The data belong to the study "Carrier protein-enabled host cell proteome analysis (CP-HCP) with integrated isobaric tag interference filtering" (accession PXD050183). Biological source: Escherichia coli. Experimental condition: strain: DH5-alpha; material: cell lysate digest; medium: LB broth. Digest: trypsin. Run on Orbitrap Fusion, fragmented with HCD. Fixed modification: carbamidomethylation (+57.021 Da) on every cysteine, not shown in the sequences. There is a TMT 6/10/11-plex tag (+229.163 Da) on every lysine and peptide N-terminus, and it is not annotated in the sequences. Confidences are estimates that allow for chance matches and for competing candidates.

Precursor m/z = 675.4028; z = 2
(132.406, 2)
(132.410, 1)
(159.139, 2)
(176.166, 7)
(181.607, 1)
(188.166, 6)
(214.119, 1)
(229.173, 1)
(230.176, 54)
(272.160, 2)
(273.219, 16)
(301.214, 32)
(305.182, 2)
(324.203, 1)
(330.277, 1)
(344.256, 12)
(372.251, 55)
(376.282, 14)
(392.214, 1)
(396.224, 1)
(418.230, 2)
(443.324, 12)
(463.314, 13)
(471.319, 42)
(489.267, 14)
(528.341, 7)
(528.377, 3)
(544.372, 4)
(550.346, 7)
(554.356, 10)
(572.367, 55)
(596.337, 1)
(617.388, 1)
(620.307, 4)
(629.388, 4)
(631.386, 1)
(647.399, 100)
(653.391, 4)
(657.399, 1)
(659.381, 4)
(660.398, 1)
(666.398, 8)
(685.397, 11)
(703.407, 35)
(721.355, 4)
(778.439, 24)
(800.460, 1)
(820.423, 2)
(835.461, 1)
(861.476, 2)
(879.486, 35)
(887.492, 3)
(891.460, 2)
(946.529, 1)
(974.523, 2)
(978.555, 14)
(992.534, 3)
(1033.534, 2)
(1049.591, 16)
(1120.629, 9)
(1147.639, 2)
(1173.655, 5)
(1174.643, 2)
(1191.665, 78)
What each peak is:
* 376.282 = y1
* 463.314 = y2
* 550.346 = y3
* 647.399 = y4
* 324.203 = y4(2+)
* 778.439 = y5
* 879.486 = y6
* 978.555 = y7
* 1049.591 = y8
* 301.214 = b1
* 372.251 = b2
* 471.319 = b3
* 572.367 = b4
* 703.407 = b5
* 800.460 = b6
* 887.492 = b7
* 974.523 = b8
* 629.388 = y4-18
* 861.476 = y6-18
* 554.356 = b4-18
* 685.397 = b5-18
* 273.219 = a1
* 344.256 = a2
* 443.324 = a3
* 544.372 = a4
* 946.529 = a8
* 666.398 = parent-18(2+)
* 272.160 = int AVT
First choice: AAVTMPSSK [99%]
Modifications: only the fixed ones
Mass error: +8.9 ppm
Matched intensity: 69%
Protein's organism: Escherichia coli